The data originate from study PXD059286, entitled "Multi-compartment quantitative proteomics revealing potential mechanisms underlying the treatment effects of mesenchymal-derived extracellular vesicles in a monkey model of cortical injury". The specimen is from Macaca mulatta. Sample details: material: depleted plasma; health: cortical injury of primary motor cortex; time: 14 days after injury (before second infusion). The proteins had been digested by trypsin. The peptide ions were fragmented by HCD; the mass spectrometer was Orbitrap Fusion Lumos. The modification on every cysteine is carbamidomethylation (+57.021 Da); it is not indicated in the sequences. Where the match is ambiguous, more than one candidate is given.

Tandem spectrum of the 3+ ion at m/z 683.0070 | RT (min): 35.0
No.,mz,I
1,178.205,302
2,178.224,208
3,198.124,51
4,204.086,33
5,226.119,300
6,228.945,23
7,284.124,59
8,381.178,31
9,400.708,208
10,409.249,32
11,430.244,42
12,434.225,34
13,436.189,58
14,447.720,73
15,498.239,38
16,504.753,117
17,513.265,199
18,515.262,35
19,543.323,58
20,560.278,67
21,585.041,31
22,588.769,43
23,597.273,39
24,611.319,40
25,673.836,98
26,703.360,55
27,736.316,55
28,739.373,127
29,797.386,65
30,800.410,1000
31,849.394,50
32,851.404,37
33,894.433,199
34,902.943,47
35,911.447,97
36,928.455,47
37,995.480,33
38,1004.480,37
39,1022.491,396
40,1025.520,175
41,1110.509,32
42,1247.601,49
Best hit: AGPP(ox)GSKGAPGEPQPCLTGPR (very low, 35%); none of these (medium, 65%)
Precursor neutral mass: 2045.999 Da
Annotation: 430.244 -> y4; 543.323 -> y5; 703.360 -> y6; 800.410 -> y7; 400.708 -> y7 2+; 1025.520 -> y9; 513.265 -> y9 2+; 911.447 -> y18 2+; 226.119 -> b3; 611.319 -> b7; 739.373 -> b9; 1022.491 -> b12; 560.278 -> b13 2+; 1247.601 -> b14; 504.753 -> y9-NH3 2+; 902.943 -> y18-NH3 2+; 1004.480 -> b12-H2O; 851.404 -> b18-NH3 2+; 198.124 -> a3; 284.124 -> internal-PGE; 381.178 -> internal-PGEP